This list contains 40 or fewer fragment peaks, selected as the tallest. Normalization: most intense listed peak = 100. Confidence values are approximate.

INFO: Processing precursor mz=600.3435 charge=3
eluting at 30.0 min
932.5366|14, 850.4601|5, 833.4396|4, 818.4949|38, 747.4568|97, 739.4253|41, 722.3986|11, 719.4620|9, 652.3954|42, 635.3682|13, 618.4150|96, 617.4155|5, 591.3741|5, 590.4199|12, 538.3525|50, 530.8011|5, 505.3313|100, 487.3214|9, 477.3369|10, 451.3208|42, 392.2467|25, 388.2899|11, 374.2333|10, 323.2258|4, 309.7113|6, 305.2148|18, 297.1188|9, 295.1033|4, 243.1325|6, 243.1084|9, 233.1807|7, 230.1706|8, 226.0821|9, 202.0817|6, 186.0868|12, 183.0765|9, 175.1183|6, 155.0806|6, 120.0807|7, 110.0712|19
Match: [TMTpro]-SLIEANQSNSK[TMTpro] (99%)
Modified residues: a TMTpro tag on the N-terminus and a TMTpro tag on K11 | Elemental formula: C64[13C]14H133N17[15N]4O26 | Calculated monoisotopic mass: 1798.0082 Da | Precursor error: +0.3 ppm | Intensity explained: 83% | Bond coverage: 10 of 10 | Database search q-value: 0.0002 | From protein: Exophilin-5 (EXPH5, Q8NEV8) | Position in protein: 1001-1011 | Measured neutral mass: 1798.009 Da | Order not fixed by the main ion series: none
Peak assignments: 505.3313 [b2], 747.4568 [b4], 618.4150 [b3], 538.3525 [y2], 451.3208 [y1], 652.3954 [y3], 739.4253 [y4], 818.4949 [b5], 392.2467 [b1], 305.2148 [intact tag], 932.5366 [b6], 635.3682 [y3-17], 590.4199 [a3], 186.0868 [int. AN], 722.3986 [y4-17], 477.3369 [a2], 243.1084 [int. NQ], 487.3214 [b2-18], 719.4620 [a4], 243.1325 [int. IE], 202.0817 [int. SN], 850.4601 [y5-17]

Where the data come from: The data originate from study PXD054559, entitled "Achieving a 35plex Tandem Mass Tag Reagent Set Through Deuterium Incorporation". The sample was sourced from Homo sapiens. Experimental condition: material: cells. The protease here was trypsin. Fragmented using HCD.